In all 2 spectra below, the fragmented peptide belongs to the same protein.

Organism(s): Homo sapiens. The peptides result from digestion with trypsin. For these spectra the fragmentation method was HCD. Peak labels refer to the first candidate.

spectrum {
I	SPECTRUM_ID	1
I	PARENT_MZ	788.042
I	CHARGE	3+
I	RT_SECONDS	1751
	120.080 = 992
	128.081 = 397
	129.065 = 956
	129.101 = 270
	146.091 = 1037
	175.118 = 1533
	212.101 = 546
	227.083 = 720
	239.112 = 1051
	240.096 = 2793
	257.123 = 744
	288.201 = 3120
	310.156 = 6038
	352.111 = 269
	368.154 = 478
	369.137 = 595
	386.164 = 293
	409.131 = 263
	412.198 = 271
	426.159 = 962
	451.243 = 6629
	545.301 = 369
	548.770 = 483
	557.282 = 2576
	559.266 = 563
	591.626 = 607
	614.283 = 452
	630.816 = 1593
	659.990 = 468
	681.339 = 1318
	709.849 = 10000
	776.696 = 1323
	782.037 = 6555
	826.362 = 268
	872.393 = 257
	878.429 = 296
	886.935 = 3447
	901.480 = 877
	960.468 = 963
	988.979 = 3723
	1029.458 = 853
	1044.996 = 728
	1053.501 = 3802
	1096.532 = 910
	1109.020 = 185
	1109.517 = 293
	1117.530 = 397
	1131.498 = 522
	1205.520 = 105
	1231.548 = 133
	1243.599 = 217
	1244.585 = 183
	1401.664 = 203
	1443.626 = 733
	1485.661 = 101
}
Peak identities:
175.12  y1
288.20  y2
545.30  y4
901.48  y7
451.24  y7(2+)
557.28  y9(2+)
630.82  y10(2+)
681.34  y11(2+)
709.85  y12(2+)
886.94  y13(2+)
960.47  y14(2+)
988.98  y15(2+)
1053.50  y16(2+)
1117.53  y17(2+)
257.12  b2
386.16  b3
1096.53  y9-17
548.77  y9-17(2+)
1243.60  y10-17
1401.66  y12-17
878.43  y13-17(2+)
1045.00  y16-17(2+)
1109.02  y17-17(2+)
239.11  b2-18
240.10  b2-17
368.15  b3-18
369.14  b3-17
426.16  b4-17
1231.55  b9-18
1443.63  b11-18
782.04  parent-18(3+)
412.20  int K(bio)G
559.27  int GFK(bio)
120.08  imm. F
1109.52  y17-17(2+) isotope
Ranking:
1) QQEGFK(bio)GTFPDAREQEIR - high, 90%

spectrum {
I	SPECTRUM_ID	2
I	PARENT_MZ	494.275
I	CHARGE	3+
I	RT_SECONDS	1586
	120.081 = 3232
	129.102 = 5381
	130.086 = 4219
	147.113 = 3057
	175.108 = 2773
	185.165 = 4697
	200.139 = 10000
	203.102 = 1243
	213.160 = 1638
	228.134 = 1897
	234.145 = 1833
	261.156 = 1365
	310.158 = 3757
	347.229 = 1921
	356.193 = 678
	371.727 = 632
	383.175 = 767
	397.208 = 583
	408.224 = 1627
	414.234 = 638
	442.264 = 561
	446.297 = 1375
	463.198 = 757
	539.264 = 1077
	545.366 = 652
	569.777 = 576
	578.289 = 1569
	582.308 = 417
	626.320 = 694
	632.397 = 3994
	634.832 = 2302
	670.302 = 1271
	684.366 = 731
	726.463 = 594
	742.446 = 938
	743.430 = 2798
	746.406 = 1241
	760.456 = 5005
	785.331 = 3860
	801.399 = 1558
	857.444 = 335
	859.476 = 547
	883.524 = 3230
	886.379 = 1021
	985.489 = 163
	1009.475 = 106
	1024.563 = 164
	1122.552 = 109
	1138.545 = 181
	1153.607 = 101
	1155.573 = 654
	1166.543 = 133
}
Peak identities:
147.11  y1
801.40  y6
1155.57  y7
578.29  y7(2+)
634.83  y8(2+)
684.37  y9(2+)
213.16  b2
129.10  y1-18
130.09  y1-17
1138.55  y7-17
569.78  y7-17(2+)
626.32  y8-17(2+)
185.17  a2
582.31  int IK(bio)N
120.08  imm. F
Ranking:
1) LVIK(bio)NQQFHK - high, 90%

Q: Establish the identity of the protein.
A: Non-POU domain-containing octamer-binding protein (NONO, Q15233).

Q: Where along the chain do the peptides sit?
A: LVIKNQQFHK (240-249), QQEGFKGTFPDAREQEIR (366-383).

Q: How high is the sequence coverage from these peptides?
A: The peptides include 28 of the 471 residues of the protein (6%).